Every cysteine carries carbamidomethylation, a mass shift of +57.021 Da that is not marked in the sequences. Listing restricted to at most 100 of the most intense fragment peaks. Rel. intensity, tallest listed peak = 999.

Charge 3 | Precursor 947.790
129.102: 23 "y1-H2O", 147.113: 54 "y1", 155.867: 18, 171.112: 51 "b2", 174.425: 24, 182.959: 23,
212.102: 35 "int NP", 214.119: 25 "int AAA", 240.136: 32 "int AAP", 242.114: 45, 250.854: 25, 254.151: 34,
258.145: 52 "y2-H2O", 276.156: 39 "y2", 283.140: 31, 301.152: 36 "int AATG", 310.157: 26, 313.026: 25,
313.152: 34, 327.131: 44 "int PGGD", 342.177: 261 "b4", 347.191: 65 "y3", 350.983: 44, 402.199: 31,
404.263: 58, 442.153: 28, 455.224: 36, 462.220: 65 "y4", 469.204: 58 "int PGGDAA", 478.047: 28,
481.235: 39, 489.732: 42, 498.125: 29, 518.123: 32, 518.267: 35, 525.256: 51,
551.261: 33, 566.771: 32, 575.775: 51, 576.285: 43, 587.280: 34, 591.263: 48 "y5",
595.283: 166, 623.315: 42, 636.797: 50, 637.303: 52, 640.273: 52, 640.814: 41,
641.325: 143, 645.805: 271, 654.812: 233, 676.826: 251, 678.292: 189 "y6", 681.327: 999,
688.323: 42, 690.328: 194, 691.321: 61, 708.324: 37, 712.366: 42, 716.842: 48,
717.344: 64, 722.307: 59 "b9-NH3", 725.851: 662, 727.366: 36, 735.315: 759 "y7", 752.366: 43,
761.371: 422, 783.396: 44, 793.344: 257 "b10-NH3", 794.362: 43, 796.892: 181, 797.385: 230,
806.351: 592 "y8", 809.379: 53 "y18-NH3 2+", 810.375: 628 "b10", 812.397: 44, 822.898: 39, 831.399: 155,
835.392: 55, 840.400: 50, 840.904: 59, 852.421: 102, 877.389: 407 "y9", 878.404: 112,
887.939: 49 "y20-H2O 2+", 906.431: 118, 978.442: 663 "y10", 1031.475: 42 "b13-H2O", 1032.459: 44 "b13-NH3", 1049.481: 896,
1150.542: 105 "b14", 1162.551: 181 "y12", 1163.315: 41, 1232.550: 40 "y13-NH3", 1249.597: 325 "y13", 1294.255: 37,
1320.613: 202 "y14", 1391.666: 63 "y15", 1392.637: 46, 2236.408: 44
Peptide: VAGNPGGDAAPAATGTAAAASLATAAGSEDAEK
Est. probability: 99%
Modifications: none; Elemental formula: C116H189N35O48; Monoisotopic mass: 2840.3424 Da; Measured neutral mass: 2840.348 Da

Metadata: The material is from Homo sapiens. Fragmentation | HCD.